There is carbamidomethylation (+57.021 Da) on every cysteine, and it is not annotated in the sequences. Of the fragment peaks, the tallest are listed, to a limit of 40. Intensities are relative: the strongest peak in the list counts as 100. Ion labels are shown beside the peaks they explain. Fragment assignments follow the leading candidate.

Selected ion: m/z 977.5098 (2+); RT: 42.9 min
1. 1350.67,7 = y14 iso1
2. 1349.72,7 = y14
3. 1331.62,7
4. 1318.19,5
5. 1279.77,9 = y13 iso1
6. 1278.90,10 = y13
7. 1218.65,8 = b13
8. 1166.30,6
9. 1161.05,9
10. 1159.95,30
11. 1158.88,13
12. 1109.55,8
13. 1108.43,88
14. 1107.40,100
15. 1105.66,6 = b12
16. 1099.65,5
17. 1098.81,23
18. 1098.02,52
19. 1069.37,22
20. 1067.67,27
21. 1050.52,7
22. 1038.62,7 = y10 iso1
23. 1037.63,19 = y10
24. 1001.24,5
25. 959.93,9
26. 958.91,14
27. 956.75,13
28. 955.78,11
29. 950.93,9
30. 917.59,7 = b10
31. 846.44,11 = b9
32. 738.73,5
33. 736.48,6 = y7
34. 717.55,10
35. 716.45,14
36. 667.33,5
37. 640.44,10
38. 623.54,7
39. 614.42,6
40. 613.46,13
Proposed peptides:
1) VGGYDIAGIAGMILGAAYNK, 90%
PTMs: none; Calculated monoisotopic mass: 1953.0030 Da; Precursor error: +1.1 ppm; Share of listed intensity explained: 15%; Cleavages seen: 6 of 19; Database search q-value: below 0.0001; Measured neutral mass: 1953.005 Da; Residues whose order the peaks leave open: V1-I6, G8-I9, G11-M12, L14-K20

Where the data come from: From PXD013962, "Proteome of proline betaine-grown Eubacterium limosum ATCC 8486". The specimen is from Eubacterium limosum. Sample details: strain: ATCC 8486; material: cells; medium: defined medium with 50 mM proline betaine; treatment: growth substrate proline betaine. Cleaved with trypsin. Instrument | Orbitrap Fusion. Fragment masses are of low resolution, good to about 0.5 m/z.